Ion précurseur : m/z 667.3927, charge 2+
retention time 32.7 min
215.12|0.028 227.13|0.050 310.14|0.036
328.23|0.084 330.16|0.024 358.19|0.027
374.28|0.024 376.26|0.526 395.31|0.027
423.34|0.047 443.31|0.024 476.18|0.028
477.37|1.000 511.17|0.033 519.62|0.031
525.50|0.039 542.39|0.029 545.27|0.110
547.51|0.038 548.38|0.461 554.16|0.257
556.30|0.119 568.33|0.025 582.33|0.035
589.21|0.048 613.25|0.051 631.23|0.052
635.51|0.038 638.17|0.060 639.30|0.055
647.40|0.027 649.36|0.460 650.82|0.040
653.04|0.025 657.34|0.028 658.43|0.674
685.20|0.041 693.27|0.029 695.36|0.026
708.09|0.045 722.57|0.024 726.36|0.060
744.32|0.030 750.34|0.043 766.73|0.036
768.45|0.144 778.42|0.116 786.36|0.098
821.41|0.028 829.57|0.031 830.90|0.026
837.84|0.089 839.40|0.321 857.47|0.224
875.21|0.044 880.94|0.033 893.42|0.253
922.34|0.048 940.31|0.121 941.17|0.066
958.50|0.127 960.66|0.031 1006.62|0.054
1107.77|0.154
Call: IITLDETATK(tmt)
How sure: near certain
Mods: a TMT 6/10/11-plex tag on K10
Elemental formula: C56[13C]4H105N12[15N]O20
Calculated monoisotopic mass: 1332.7703 Da
Precursor error: +0.4 ppm
Cleavages seen: 8 of 9
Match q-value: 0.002
Taxon: Mus musculus
Precursor neutral mass: 1332.771 Da
Matched peaks: b_2+ (227.13), b_3-H2O+ (310.14), b_3+ (328.23), y_1-H2O+ (358.19), y_1+ (376.26), b_4-H2O+ (423.34), y_2+ (477.37), y_8-H2O++ (545.27), y_3+ (548.38), y_8++ (554.16), b_5+ (556.30), y_4+ (649.36), a_6+ (657.34), p-H2O++ (658.43), b_7-H2O+ (768.45), y_5+ (778.42), b_7+ (786.36), b_8-H2O+ (839.40), b_8+ (857.47), y_6+ (893.42), b_9+ (958.50), y_7+ (1006.62), y_8+ (1107.77)

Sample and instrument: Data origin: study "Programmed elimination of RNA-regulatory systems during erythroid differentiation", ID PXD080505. Species listed for the study: Homo sapiens and Mus musculus. The sample: material: sorted blood reticulocytes; method: TMT multiplexed, SPS-MS3 with FAIMS; fraction: BPRP fraction 12. The proteins underwent trypsin digestion. The method of fragmentation was CID. Fragment masses are of low resolution, good to about 0.5 m/z.